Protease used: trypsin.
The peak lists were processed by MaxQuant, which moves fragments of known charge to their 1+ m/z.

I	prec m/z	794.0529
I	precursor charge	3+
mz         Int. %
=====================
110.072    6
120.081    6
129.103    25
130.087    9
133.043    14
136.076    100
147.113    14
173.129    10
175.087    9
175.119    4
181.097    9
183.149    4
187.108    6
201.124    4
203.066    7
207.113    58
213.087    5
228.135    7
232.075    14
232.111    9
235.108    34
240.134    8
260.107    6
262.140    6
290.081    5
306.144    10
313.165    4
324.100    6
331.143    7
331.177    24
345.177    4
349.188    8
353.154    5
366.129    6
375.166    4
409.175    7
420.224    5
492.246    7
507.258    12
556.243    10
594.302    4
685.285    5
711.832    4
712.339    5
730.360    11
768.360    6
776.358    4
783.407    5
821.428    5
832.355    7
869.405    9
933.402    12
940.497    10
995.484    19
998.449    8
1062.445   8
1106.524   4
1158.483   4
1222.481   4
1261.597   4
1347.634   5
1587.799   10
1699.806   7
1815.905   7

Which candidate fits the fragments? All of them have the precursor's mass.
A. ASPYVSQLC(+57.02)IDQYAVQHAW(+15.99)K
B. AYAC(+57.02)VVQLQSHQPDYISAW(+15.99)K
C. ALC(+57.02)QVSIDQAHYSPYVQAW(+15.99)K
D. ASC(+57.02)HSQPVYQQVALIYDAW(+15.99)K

Best fit: B
How many b and y ions match? 4 for A, 10 for B, 3 for C and 4 for D.

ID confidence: 0.90
Identified fragments:
- y1, 147.113
- y2, 349.188
- y3, 420.224
- y4, 507.258
- y6, 783.407
- y8, 995.484
- y11, 1347.634
- y15, 1815.905
- b2, 235.108
- b3, 306.144
- y1-18, 129.103
- y1-17, 130.087
- y2-18, 331.177
- y9-17, 1106.524
- y14-17, 1699.806
- a2, 207.113
- internal IS-28, 173.129
- internal IS, 201.124
- internal PD, 213.087
- internal VQ, 228.135
- internal AC(+57.02), 232.075
- internal C(+57.02)V-28, 232.111
- internal C(+57.02)V, 260.107
- internal AC(+57.02)V, 331.143
- immonium H, 110.072
- immonium C(cam), 133.043
- immonium Y, 136.076